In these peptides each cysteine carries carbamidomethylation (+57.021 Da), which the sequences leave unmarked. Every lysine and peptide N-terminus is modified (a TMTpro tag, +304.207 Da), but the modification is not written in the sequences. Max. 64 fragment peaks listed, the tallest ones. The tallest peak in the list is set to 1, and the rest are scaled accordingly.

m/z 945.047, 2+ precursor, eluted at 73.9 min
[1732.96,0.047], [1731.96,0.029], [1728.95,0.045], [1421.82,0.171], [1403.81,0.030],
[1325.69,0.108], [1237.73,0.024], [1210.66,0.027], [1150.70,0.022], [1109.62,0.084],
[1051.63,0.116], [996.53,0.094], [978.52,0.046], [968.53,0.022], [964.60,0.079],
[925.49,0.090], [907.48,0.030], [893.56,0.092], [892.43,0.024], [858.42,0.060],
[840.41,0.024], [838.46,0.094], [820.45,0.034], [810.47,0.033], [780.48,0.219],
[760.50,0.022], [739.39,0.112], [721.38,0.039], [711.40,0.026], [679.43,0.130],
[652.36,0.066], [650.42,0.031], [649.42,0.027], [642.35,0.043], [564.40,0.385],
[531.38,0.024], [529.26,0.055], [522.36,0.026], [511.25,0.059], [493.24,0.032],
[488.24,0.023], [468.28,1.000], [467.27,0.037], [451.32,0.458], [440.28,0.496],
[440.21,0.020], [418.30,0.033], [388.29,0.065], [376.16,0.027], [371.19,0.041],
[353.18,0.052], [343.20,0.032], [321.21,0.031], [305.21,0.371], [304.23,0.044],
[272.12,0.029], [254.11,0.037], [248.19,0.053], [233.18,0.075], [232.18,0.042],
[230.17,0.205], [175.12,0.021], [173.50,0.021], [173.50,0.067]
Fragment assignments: 451.32 y1, 564.40 y2, 679.43 y3, 780.48 y4, 893.56 y5, 964.60 y6, 1051.63 y7, 1150.70 y8, 1237.73 y9, 1421.82 y11, 468.28 b1, 652.36 b3, 739.39 b4, 838.46 b5, 925.49 b6, 996.53 b7, 1109.62 b8, 1210.66 b9, 1325.69 b10, 1403.81 y11-H2O, 721.38 b4-H2O, 820.45 b5-H2O, 907.48 b6-H2O, 978.52 b7-H2O, 440.28 a1, 711.40 a4, 810.47 a5, 968.53 a7, 254.11 int PSS-H2O, 272.12 int PSS, 371.19 int PSSV, 529.26 int PSSVSA, 305.21 cleaved tag
Possible sequences: {"YPSSVSAITDIK": 0.99}
Modified residues: only the fixed ones; Theoretical neutral mass: 1888.0803 Da; Share of listed intensity explained: 78%; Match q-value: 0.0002; Measured neutral mass: 1888.079 Da; Stretches of unproven order: P2-S3

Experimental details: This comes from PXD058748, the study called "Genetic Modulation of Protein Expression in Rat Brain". Source organism: Rattus norvegicus. Sample conditions: material: whole brain. For digestion, trypsin was used. Spectra were acquired by HCD fragmentation; the instrument was Orbitrap Fusion.